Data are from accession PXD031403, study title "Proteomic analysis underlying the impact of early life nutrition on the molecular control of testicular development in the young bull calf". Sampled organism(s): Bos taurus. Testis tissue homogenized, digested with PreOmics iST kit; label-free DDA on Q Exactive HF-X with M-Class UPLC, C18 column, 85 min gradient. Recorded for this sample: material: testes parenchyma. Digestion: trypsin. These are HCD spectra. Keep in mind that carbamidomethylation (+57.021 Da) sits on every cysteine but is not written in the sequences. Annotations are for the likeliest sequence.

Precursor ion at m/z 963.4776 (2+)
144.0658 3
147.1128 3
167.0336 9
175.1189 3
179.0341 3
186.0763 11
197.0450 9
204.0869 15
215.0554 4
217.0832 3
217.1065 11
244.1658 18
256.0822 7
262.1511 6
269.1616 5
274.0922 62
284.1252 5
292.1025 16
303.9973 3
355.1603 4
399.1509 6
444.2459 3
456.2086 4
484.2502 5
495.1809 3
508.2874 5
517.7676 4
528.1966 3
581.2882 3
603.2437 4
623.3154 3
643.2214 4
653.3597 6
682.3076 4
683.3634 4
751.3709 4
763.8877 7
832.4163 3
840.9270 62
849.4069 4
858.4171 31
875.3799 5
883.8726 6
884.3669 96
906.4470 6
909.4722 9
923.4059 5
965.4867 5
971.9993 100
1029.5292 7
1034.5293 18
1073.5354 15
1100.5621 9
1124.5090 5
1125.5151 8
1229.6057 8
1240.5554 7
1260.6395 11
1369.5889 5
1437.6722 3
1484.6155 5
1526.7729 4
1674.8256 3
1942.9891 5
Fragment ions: {"y16^2": 840.9270, "y2": 244.1658, "y10": 1100.5621, "y11": 1229.6057, "y9": 1029.5292, "y14^2": 763.8877, "y14": 1526.7729, "y1": 147.1128, "y16-NH3^2": 832.4163, "y4": 444.2459}
What it could be:
- SASPGPSLEASQQELAEPK [probable, 90%]
Precursor mass error: +1.5 ppm
Cleavages seen: 8 of 18
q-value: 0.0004
From protein: GAGE domain-containing protein (LOC100848555, A0A3Q1MN52)
Protein's organism: Bos taurus
Termini: one end was not made by the enzyme
Order not fixed by the main ion series: S1-S3, P4-G5, P6-L8, S11-L15, A16-E17